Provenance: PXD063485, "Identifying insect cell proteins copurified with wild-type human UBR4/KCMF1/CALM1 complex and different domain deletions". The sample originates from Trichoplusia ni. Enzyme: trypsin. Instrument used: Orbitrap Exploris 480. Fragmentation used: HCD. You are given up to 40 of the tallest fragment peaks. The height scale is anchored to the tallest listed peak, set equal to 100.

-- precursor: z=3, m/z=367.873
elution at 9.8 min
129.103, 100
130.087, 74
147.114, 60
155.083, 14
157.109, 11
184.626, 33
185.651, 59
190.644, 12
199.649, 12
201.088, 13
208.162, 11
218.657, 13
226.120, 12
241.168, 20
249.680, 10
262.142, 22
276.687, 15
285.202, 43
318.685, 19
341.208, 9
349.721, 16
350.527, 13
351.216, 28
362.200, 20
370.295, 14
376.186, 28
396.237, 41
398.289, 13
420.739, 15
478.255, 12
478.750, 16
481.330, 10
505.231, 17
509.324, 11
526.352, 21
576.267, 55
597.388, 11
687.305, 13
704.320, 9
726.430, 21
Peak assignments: y1 (147.114), y2 (262.142), y3 (376.186), y4 (505.231), y5 (576.267), y6 (704.320), b2 (285.202), b3 (398.289), b3++ (199.649), b4 (526.352), b5 (597.388), b6 (726.430), b7++ (420.739), b8++ (478.255), y1-H2O (129.103), y1-NH3 (130.087), y6-NH3 (687.305), b3-H2O++ (190.644), b4-NH3 (509.324), a3 (370.295), parent-NH3+++ (362.200), AE internal (201.088)
Peptide call: RKLQAENDK - firm, 99%
Calculated monoisotopic mass: 1100.5938 Da; Intensity explained: 63%; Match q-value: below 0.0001; Taxon: Trichoplusia ni; Measured neutral mass: 1100.597 Da; Residues whose order the peaks leave open: R1-K2